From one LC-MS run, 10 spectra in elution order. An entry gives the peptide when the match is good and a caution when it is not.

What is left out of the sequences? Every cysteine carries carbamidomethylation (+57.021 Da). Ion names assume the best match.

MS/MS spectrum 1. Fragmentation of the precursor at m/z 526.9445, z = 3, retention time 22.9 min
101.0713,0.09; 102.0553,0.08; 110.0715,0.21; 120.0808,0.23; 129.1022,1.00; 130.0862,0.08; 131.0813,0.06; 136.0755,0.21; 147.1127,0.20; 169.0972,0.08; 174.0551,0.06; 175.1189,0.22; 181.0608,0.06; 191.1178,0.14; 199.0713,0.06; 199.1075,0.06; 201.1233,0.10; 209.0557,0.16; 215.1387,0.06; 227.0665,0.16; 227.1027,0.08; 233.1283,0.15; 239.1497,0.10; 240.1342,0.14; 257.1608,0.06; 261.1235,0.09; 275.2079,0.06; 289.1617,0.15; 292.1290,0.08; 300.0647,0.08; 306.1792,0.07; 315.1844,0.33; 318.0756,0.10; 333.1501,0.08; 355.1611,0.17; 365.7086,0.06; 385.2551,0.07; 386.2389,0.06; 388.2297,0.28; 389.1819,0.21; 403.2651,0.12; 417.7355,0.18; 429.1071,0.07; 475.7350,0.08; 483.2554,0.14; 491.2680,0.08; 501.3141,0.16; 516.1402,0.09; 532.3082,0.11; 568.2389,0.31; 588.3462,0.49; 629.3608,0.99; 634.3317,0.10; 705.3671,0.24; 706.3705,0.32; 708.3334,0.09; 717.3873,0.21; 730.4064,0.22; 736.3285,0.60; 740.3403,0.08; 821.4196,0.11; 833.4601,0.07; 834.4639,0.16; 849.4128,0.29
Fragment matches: no ion series assigned
Top candidate: not identified

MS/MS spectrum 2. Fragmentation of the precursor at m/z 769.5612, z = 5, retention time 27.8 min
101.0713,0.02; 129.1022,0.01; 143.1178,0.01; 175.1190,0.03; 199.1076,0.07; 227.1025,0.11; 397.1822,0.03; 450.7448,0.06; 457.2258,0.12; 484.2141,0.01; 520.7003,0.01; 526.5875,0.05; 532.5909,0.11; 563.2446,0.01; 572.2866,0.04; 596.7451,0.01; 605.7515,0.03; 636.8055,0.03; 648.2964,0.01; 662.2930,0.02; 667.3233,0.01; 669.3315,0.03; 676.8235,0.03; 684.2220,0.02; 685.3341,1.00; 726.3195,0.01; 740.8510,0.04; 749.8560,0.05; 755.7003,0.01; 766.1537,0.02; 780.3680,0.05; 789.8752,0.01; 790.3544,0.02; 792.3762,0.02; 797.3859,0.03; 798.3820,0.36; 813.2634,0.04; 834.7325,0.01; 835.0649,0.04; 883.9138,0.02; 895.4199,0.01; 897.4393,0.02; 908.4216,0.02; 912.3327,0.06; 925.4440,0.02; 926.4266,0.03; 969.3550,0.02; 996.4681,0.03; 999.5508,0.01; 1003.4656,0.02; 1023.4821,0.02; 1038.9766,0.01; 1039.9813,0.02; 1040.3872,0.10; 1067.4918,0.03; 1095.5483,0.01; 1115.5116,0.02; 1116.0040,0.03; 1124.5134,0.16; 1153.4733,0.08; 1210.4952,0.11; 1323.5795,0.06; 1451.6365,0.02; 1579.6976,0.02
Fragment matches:
ion	m/z
y1 +R	175.1190
y8^2	450.7448
y10^2 +QD	572.2866
y11^2 +E	636.8055
y12^2 +P	685.3341
y12^3	457.2258
y13^2 +E	749.8560
y14^2 +P	798.3820
y14^3	532.5909
y16^2 +GN	883.9138
y19^2 +PGA	996.4681
y20^2 +S	1039.9813
y26^3	897.4393
b6	684.2220
b7 +E	813.2634
b8 +V	912.3327
b9 +G	969.3550
b10 +A	1040.3872
b10^2	520.7003
b11 +L	1153.4733
b12 +G	1210.4952
b12^2	605.7515
b13 +L	1323.5795
b13^2	662.2930
b14 +Q	1451.6365
b14^2	726.3195
b15 +Q	1579.6976
b15^2	790.3544
b18^2 +GKS	926.4266
b20^2 +PG	1003.4656
b21^2 +A	1038.9766
b22^2 +G	1067.4918
b23^2 +N	1124.5134
y12-NH3^2	676.8235
y13-H2O^2	740.8510
y14-NH3^2	789.8752
b12-H2O^2	596.7451
b23-H2O^2	1115.5116
b23-NH3^2	1116.0040
int(PE-CO)	199.1076
int(PE)	227.1025
int(PGAGN)	397.1822
imm. Q	101.0713
Top candidate: SDDNDHEVGALGLQQGKSPGAGNPEPEQDCAARAPVR with an M+1 precursor
Reliability: firm
Modifications: only the fixed ones
Monoisotopic mass: 3841.7674 Da
Order not shown by the fragments: S1-H6, G16-K17, P19-G20, Q28-D29, C30-V36

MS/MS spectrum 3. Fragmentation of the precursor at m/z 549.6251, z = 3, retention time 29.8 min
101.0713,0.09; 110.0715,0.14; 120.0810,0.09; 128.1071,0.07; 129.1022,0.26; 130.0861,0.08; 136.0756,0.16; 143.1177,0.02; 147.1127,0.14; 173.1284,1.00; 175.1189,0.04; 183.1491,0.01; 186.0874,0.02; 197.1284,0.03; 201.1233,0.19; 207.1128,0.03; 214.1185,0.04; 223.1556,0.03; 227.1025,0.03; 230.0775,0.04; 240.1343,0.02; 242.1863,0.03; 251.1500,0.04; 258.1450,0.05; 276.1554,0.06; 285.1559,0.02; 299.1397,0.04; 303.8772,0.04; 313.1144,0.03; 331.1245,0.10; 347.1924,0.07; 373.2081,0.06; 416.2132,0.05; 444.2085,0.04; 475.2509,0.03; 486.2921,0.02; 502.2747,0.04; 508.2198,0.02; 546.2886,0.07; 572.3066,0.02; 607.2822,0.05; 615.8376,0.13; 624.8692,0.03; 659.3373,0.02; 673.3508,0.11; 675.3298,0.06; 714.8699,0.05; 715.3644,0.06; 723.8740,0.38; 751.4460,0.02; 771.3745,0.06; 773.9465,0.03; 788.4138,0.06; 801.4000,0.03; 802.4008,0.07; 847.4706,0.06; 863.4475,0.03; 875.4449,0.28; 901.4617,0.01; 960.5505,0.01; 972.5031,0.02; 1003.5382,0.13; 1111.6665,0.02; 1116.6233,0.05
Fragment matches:
ion	m/z
y1 +K	147.1127
y2 +E	276.1554
y3 +A	347.1924
y4 +Q	475.2509
y5 +A	546.2886
y6 +E	675.3298
y7 +L	788.4138
y8 +S	875.4449
y9 +K	1003.5382
y9^2	502.2747
y10 +L	1116.6233
y11^2 +N	615.8376
y12^2 +N(+0.98)	673.3508
y13^2 +T	723.8740
b2 +TV	201.1233
y1-H2O	129.1022
y1-NH3	130.0861
y2-H2O	258.1450
y13-H2O^2	714.8699
y13-NH3^2	715.3644
a2	173.1284
int(N(+0.98)N)	230.0775
int(LK)	242.1863
int(TN(+0.98)N-H2O)	313.1144
int(TN(+0.98)N)	331.1245
int(TN(+0.98)NL)	444.2085
imm. Q	101.0713
Top candidate: TVTN(+0.98)NLKSLEAQAEK
Reliability: fair
Not ruled out: TVTNN(+0.98)LKSLEAQAEK (speculative)

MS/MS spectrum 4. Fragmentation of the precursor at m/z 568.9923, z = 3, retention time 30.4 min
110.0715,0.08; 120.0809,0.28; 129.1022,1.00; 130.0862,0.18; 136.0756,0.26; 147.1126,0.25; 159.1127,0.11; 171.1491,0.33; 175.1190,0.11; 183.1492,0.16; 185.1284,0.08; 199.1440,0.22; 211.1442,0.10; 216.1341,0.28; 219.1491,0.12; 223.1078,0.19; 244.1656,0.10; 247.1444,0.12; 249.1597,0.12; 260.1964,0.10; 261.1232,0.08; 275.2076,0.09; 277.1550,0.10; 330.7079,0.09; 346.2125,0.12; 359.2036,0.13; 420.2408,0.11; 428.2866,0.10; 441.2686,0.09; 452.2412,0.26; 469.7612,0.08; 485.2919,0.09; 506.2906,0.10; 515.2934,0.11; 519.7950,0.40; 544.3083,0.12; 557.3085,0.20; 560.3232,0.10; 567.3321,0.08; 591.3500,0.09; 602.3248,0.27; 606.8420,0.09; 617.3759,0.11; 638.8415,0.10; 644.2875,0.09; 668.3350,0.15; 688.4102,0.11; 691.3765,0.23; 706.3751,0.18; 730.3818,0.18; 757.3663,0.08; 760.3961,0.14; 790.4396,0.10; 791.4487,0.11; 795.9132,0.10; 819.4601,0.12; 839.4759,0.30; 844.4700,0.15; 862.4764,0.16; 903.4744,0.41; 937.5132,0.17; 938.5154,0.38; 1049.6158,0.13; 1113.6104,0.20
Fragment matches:
ion	m/z
y1 +K	147.1126
y2 +I	260.1964
y7	903.4744
y7^2	452.2412
y9 +PL	1113.6104
y9^2	557.3085
y10^2 +Y	638.8415
b4	428.2866
b5 +Y	591.3500
y1-H2O	129.1022
y1-NH3	130.0862
y7-CH4SO	839.4759
y7-CH4SO^2	420.2408
y9-CH4SO	1049.6158
y10-CH4SO^2	606.8420
a2	159.1127
int(PHM(+15.99)YV)	644.2875
int(PHM(+15.99)YVI)	757.3663
imm. H	110.0715
imm. Y	136.0756
Top candidate: VSKIYPLPHM(+15.99)YVIK with an M+1 precursor
Reliability: fair
Not ruled out: VSKIYPLP(+15.99)HMYVIK with an M+1 precursor (speculative)

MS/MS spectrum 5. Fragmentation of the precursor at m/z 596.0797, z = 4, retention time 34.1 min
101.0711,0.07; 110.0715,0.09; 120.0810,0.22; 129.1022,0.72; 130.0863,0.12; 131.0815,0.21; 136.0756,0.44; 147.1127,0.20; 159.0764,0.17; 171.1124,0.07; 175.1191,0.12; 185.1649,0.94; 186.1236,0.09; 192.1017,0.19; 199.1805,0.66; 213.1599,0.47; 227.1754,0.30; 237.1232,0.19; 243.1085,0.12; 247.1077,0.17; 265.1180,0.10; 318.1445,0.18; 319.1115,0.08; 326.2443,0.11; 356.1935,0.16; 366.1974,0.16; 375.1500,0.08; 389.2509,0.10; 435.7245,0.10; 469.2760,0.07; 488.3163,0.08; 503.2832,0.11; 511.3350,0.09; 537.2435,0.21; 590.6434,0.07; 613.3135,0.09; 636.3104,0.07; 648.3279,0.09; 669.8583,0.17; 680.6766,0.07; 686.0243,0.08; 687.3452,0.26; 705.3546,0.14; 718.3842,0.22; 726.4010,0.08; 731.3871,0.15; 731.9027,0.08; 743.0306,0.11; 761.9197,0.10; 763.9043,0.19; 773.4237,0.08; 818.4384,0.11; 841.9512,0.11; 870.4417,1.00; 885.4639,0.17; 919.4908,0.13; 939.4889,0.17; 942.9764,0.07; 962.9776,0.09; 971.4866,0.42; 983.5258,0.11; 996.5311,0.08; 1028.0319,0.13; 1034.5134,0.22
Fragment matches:
ion	m/z
y1 +K	147.1127
y3 +NK	389.2509
y4 +V	488.3163
y13^2	763.9043
y15^2 +GV	841.9512
y16^2 +S	885.4639
y16^3	590.6434
y17^2 +D	942.9764
y18^2 +G	971.4866
y19^2 +L	1028.0319
b2 +VI	213.1599
b3 +I	326.2443
b19^2	996.5311
y1-H2O	129.1022
y1-NH3	130.0863
y13-CH4SO^2	731.9027
y18-CH4SO^2	939.4889
y18-NH3^2	962.9776
a2	185.1649
imm. Q	101.0711
imm. Y	136.0756
Top candidate: VIILGDSGVGKTSLM(+15.99)NQYVNKK with an M+1 precursor
Reliability: good
Modifications: oxidation on M15
Monoisotopic mass: 2379.2832 Da
Order not shown by the fragments: V1-I2, G8-V9, G10-Y18, N20-K21

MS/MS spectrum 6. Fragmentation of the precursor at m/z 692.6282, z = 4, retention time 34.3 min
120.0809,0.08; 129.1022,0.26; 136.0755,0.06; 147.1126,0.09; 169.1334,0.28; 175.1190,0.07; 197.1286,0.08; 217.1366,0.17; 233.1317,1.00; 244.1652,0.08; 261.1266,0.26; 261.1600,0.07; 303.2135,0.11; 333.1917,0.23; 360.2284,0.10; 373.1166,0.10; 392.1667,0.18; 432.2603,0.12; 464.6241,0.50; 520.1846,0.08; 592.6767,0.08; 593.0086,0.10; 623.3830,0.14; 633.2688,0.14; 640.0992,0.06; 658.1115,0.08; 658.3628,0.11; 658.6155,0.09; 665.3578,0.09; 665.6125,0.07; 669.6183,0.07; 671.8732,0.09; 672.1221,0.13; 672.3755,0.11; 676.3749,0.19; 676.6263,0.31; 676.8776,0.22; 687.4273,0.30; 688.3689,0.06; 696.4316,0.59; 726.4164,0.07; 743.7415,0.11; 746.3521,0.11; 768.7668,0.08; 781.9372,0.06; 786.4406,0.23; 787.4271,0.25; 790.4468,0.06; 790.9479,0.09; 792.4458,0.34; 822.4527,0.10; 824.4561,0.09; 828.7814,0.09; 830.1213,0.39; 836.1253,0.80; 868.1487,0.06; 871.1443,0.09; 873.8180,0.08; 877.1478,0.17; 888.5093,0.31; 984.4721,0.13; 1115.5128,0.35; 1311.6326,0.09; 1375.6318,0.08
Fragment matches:
ion	m/z
y1 +K	147.1126
y2 +R	303.2135
y5 +RLD	687.4273
y12^2	696.4316
y12^3	464.6241
y20^3	768.7668
y21^3 +A	792.4458
y22^3 +M	836.1253
y23^3 +I	873.8180
b2 +M(+15.99)I	261.1266
b3 +M	392.1667
b12	1375.6318
y1-H2O	129.1022
b2-CH4SO	197.1286
b12-CH4SO	1311.6326
a2	233.1317
p-CH4SO^4	676.3749
p-CH4SO^4 M+1	676.6263
p-CH4SO^4 M+2	676.8776
Top candidate: M(+15.99)IMATNRPDTLDPALLRPGRLDRK with an M+1 precursor
Reliability: good
Modifications: oxidation on M1
Monoisotopic mass: 2765.4793 Da
Order not shown by the fragments: T5-D12, P13-G19, R20-D22

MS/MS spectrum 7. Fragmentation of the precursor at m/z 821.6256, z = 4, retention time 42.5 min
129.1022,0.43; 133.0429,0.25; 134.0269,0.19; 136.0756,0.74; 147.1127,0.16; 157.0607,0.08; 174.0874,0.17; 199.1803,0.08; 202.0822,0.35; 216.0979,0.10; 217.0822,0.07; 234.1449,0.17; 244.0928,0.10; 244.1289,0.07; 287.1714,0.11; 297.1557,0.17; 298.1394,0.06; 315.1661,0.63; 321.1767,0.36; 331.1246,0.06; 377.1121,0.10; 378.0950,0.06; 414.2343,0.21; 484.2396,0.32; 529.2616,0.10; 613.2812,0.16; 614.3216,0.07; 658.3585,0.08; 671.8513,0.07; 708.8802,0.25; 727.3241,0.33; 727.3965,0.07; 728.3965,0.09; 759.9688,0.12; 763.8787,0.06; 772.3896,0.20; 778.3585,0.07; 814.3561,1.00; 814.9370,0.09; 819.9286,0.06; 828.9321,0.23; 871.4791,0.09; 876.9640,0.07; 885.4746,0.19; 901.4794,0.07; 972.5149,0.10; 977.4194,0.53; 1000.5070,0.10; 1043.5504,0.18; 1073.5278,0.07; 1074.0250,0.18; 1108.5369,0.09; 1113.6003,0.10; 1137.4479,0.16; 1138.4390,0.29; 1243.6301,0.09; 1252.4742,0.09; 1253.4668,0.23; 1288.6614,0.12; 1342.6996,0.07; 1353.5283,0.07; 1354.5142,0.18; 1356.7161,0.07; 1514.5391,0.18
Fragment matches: no ion series assigned
Top candidate: unidentified

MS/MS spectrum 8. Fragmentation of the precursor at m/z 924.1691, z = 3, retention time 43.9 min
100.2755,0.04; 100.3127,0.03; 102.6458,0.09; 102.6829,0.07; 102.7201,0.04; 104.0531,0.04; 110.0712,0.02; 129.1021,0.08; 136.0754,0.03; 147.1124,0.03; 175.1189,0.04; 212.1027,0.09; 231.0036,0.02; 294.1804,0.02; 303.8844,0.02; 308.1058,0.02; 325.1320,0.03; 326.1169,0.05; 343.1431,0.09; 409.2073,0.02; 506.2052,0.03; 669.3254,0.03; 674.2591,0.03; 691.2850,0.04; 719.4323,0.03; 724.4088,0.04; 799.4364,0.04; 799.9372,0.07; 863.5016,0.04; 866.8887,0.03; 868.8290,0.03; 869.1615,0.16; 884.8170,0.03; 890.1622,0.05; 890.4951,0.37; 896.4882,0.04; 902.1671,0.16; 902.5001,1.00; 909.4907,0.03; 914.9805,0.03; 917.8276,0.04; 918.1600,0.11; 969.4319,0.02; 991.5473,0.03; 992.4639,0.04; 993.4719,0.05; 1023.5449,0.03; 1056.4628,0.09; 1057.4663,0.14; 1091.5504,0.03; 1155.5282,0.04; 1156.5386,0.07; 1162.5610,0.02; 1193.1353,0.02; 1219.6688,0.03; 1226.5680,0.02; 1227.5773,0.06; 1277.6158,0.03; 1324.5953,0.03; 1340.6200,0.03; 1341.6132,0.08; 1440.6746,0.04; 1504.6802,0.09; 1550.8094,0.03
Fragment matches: no ion series assigned
Top candidate: unidentified

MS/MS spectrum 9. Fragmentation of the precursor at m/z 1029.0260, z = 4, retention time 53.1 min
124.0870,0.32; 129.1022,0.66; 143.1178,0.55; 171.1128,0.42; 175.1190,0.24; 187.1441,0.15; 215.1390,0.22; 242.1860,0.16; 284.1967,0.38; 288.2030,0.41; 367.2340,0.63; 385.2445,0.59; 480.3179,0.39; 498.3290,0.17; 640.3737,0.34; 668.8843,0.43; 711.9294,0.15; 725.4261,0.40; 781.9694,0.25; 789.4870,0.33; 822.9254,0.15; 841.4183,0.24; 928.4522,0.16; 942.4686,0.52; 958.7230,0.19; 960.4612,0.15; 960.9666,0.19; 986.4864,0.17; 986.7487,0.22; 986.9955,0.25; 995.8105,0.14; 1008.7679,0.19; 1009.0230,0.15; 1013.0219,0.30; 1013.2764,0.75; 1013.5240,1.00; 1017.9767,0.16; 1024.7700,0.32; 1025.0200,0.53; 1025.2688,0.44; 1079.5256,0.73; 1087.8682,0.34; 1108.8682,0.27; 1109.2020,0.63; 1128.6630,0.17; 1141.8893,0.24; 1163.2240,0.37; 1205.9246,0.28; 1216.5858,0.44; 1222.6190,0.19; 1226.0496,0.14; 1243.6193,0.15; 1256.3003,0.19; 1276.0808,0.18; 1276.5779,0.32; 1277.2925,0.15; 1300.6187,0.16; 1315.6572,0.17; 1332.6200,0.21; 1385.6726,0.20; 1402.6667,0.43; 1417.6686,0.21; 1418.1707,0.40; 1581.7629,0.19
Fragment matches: no ion series assigned
Top candidate: not identified

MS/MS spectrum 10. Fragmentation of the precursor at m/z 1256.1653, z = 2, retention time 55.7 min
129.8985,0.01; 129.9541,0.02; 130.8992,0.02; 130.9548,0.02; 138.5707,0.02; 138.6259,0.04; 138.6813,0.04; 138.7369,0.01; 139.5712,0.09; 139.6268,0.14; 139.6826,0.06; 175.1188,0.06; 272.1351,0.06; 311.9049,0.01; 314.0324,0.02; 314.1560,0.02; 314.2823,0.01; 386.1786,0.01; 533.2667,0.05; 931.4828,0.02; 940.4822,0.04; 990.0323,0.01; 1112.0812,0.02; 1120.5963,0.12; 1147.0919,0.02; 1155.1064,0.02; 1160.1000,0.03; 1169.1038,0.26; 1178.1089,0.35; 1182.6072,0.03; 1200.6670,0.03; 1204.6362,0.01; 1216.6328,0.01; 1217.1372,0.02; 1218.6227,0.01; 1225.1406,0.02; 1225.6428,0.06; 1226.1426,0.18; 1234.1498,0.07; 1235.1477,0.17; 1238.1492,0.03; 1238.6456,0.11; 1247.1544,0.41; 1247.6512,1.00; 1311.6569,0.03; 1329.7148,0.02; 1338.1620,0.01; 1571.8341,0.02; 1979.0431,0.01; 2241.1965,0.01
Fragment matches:
ion	m/z
y1 +R	175.1188
y4 +QTE	533.2667
y8	931.4828
y10 +LR	1200.6670
y11 +E	1329.7148
y13 +LE	1571.8341
y19^2	1120.5963
y20^2 +N(+0.98)	1178.1089
b2 +RN(+0.98)	272.1351
b3 +N	386.1786
b8	940.4822
b10 +LE	1182.6072
b11 +E	1311.6569
b17	1979.0431
b17^2	990.0323
b20^2 +QTE	1169.1038
y19-NH3^2	1112.0812
b20-H2O^2	1160.1000
p-H2O^2	1247.1544
p-NH3^2	1247.6512
Top candidate: RN(+0.98)NLLQAELEELRAVVEQTER
Reliability: good
Modifications: deamidation on N2
Monoisotopic mass: 2510.3089 Da
Order not shown by the fragments: L4-E8, L9-E10, L12-R13, A14-E17, Q18-E20

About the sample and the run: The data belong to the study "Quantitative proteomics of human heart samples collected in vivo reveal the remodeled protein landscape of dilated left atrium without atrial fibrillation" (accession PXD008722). The sample analysed here came from Homo sapiens. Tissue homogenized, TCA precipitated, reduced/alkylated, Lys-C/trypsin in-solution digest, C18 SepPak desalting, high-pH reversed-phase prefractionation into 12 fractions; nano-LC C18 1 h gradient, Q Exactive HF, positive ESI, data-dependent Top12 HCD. Recorded for this sample: material: right atrium biopsy; clinical group: mitral valve regurgitation; fraction: 6. The proteins had been digested by trypsin. Note that fragmentation was by HCD.